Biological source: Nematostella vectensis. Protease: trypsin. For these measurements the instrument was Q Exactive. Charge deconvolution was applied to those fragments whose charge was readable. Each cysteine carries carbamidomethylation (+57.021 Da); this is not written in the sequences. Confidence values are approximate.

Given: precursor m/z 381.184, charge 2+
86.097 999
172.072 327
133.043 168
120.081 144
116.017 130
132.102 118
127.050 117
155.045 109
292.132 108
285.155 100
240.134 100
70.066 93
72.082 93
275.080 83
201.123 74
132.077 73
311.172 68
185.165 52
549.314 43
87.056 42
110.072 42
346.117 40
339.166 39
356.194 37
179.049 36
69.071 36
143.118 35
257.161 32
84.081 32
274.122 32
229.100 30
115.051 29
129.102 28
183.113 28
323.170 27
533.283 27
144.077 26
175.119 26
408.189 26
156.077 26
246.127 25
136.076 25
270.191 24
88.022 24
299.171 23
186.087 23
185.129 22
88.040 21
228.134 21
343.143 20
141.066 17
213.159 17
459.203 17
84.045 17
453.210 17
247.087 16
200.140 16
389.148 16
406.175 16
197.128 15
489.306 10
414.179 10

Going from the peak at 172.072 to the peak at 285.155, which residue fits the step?
The gap equals 113.083 and corresponds to leucine or isoleucine (L/I), which has a residue mass of 113.084.

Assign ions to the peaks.
132.102	y1
292.132	y2
406.175	y3
172.072	b2
285.155	b3
356.194	b4
274.122	y2-H2O
389.148	y3-NH3
459.203	y4-H2O
155.045	b2-NH3
339.166	b4-NH3
453.210	b5-NH3
144.077	a2
257.161	a3
185.129	internal-LA
186.087	internal-AN
200.140	internal-NL-CO
228.134	internal-NL
247.087	internal-NC-CO
275.080	internal-NC
299.171	internal-NLA
346.117	internal-ANC
86.097	immonium L/I
87.056	immonium N
133.043	immonium C(cam)

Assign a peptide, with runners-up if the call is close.
GNLANCI, probability 95%

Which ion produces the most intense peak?
m/z 86.097 corresponds to immonium L/I, i.e. the immonium ion of leucine or isoleucine.

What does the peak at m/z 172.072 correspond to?
m/z 172.072 is identified as b2, representing the first 2 residues (GN), charge 1+.